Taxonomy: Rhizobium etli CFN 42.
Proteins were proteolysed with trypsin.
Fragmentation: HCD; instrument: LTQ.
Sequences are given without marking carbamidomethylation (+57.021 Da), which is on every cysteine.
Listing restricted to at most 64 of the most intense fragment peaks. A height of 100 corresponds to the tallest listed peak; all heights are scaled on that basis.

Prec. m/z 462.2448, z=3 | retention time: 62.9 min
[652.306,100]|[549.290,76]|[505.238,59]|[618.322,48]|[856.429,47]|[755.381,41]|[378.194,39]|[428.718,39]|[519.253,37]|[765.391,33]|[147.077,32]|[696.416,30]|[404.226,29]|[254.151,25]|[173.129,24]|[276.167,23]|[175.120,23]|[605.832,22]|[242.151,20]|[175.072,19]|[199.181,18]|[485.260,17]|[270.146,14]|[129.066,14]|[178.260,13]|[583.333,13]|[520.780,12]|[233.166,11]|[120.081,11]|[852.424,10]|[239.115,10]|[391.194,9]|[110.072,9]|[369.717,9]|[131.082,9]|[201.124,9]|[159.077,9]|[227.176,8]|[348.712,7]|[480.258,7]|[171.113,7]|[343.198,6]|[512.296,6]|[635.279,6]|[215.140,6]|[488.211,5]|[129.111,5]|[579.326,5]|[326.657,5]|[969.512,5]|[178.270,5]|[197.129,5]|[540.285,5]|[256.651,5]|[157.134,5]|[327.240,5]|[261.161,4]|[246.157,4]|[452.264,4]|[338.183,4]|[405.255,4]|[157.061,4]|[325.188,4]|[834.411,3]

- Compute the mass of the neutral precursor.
  A neutral mass of 1383.713 Da follows from (m/z − 1.00728) × 3.

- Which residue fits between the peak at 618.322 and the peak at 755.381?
  It works out to 137.059, which fits histidine (H) (residue mass 137.059).

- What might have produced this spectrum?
  SSLGAITHVDGTAR
Chance of being right: 0.99

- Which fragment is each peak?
  175.120 [y1] | 246.157 [y2] | 404.226 [y4] | 519.253 [y5] | 618.322 [y6] | 755.381 [y7] | 378.194 [y7(2+)] | 856.429 [y8] | 428.718 [y8(2+)] | 969.512 [y9] | 485.260 [y9(2+)] | 520.780 [y10(2+)] | 549.290 [y11(2+)] | 605.832 [y12(2+)] | 175.072 [b2] | 540.285 [y11-18(2+)] | 157.061 [b2-18] | 270.146 [b3-18] | 147.077 [a2] | 129.066 [int GA] | 131.082 [int GT-28] | 159.077 [int GT] | 171.113 [int LG] | 173.129 [int SL-28] | 197.129 [int IT-18] | 201.124 [int SL] | 215.140 [int IT] | 239.115 [int TH] | 242.151 [int LGA] | 338.183 [int THV] | 343.198 [int GAIT] | 110.072 [imm. H]

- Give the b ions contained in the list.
  b2.

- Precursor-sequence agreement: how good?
  +1.4 ppm, based on a calculated m/z of 462.2442.